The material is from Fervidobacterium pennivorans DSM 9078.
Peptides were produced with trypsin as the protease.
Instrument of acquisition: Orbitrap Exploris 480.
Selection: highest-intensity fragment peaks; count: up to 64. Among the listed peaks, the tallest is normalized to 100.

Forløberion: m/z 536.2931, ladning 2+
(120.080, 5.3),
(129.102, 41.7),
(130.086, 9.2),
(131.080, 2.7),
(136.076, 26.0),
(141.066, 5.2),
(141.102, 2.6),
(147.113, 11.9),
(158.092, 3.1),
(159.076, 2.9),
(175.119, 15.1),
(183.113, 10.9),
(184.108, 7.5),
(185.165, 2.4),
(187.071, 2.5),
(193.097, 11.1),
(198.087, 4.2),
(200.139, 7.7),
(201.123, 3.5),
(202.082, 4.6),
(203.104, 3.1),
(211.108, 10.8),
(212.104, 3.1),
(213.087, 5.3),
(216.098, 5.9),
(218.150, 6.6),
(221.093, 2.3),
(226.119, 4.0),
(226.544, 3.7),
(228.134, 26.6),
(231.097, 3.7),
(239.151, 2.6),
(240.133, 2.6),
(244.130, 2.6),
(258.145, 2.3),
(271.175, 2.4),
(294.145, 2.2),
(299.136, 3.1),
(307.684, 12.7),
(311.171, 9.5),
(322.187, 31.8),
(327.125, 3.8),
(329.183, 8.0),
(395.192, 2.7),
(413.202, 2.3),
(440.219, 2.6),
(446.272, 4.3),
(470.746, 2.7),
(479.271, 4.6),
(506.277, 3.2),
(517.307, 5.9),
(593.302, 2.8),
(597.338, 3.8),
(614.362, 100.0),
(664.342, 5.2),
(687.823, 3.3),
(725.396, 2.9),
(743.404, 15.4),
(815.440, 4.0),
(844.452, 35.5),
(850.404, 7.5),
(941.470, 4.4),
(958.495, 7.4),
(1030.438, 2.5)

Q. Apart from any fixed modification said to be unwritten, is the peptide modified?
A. No.

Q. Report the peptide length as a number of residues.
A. The peptide has 10 residues.

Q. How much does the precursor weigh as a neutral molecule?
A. (m/z − 1.00728) × 2 = 1070.572 Da.

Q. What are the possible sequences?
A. LNTEPASALR 99%

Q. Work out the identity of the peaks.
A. 614.36 -> y6; 844.45 -> y8; 228.13 -> b2; 743.40 -> y7; 175.12 -> y1; 307.68 -> y6²⁺; 211.11 -> b2-NH3; 311.17 -> b3-H2O; 329.18 -> b3; 200.14 -> a2; 958.50 -> y9; 216.10 -> internal-NT; 517.31 -> y5; 213.09 -> internal-TE-H2O; 141.07 -> internal-AS-H2O; 941.47 -> y9-NH3; 446.27 -> y4; 198.09 -> internal-NT-H2O; 597.34 -> y6-NH3; 231.10 -> internal-TE; 158.09 -> y1-NH3; 203.10 -> internal-TE-CO; 725.40 -> y7-H2O; 159.08 -> internal-AS; 131.08 -> internal-AS-CO; 470.75 -> y9-H2O²⁺; 271.18 -> y2-NH3